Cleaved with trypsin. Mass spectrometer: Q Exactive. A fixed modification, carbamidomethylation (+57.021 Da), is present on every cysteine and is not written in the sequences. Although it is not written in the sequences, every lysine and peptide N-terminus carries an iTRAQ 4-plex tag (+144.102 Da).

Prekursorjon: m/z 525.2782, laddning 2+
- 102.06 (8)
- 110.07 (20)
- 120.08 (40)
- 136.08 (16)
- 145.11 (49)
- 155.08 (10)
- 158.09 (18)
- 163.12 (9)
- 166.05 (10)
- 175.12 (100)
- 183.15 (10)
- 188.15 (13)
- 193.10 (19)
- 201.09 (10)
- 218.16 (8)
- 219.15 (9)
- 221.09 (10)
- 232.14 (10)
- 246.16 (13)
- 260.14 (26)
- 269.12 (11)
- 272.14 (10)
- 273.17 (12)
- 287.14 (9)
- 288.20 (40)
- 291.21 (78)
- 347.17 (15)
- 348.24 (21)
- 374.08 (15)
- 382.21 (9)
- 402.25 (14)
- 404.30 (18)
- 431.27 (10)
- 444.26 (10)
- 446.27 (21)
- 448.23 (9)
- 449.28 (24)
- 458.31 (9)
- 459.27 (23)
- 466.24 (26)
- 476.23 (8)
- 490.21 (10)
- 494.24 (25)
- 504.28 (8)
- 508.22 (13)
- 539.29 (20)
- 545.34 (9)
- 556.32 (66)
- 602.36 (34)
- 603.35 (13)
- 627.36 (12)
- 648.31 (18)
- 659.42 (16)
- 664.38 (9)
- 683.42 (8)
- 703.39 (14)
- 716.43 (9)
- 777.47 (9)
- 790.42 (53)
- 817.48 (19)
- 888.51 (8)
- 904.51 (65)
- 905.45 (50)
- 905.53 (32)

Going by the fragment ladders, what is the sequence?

The precursor is at m/z 525.2782, its charge is 2+, and its neutral mass is 1048.542 Da.

For the y series, read from the C-terminus and start from water plus a proton (19.018):
y1 175.12: +156.10 = R
y3 402.25: +227.13 = a gap, perhaps A + R, or L/I + N, or Q + V
y4 459.27: +57.02 = G
y5 556.32: +97.05 = P
y6 703.39: +147.07 = F
y7 790.42: +87.03 = S
Interval from the last y ion to the full peptide (MH+): 259.13 = D with the terminal +144.10

b series (read from the N-terminus; start 1.007, a proton):
b1 260.14: +259.13 = D with the terminal +144.10
b2 347.17: +87.03 = S
b3 494.24: +147.07 = F
b5 648.31: +154.07 = a gap, perhaps G + P
Subtracting water and the last b ion from MH+: 383.23 = residues left unassigned

Partial sequence: DSFPG[227.13 Da]R.

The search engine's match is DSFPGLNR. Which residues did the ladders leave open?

- LN: calculated 227.127, observed 227.13
Calculated mass 1048.542 Da; observed 1048.542 Da.

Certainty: confident
Labelled peaks:
- 120.08: F immonium
- 145.11: whole tag
- 158.09: y1-17
- 175.12: y1
- 232.14: a1
- 260.14: b1
- 272.14: y2-17
- 347.17: b2
- 382.21: internal-PGLN
- 402.25: y3
- 459.27: y4
- 466.24: a3
- 476.23: b3-18
- 494.24: b3
- 539.29: y5-17
- 556.32: y5
- 648.31: b5
- 703.39: y6
- 790.42: y7